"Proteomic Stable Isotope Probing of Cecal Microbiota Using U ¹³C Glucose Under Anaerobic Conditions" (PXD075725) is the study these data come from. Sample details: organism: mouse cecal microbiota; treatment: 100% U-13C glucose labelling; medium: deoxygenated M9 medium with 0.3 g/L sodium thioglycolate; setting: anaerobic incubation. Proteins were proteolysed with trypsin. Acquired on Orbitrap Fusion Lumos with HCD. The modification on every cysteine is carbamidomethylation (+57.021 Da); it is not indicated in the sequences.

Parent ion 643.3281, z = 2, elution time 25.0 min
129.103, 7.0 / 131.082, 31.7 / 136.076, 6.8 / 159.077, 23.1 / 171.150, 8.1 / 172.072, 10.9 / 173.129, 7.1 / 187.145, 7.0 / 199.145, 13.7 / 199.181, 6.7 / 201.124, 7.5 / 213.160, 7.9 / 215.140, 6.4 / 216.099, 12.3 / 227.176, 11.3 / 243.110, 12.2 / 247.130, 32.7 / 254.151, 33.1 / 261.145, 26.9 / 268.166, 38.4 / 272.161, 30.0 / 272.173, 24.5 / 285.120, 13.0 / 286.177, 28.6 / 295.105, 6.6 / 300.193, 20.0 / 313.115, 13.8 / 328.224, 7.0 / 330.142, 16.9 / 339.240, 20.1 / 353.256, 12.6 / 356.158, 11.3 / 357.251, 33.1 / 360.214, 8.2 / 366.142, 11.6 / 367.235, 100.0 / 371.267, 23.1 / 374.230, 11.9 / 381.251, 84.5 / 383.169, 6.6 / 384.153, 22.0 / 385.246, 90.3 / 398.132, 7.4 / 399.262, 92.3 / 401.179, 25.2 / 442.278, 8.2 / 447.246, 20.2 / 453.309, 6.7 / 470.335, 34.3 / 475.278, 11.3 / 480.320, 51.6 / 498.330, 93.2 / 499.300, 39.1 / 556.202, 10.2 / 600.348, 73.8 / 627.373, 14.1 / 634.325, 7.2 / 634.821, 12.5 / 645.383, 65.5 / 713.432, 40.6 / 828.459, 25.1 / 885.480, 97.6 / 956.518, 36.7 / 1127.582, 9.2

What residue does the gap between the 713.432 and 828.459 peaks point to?
Observed difference: 115.027. Matching residue: aspartate (D). Residue mass: 115.027.

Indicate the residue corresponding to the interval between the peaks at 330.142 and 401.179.
The peaks are 71.037 apart, matching alanine (A) with residue mass 71.037.

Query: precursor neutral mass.
1284.642 Da, which is the difference m/z − 1.00728 multiplied by 2.

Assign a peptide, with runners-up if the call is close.
SAGNAGDITGGLPR, confident

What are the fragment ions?
a2: 131.082
b2: 159.077
b3: 216.099
AGN internal: 243.110
ITG-H2O internal: 254.151
GLP internal: 268.166
ITG internal: 272.161
y2: 272.173
b4-NH3: 313.115
b4: 330.142
b5-H2O: 383.169
b5-NH3: 384.153
b5: 401.179
y4: 442.278
y5: 499.300
b7-NH3: 556.202
y6: 600.348
parent-H2O++: 634.325
parent-NH3++: 634.821
y7: 713.432
y8: 828.459
y9: 885.480
y10: 956.518
y12: 1127.582

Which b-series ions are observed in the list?
b2, b3, b4 and b5.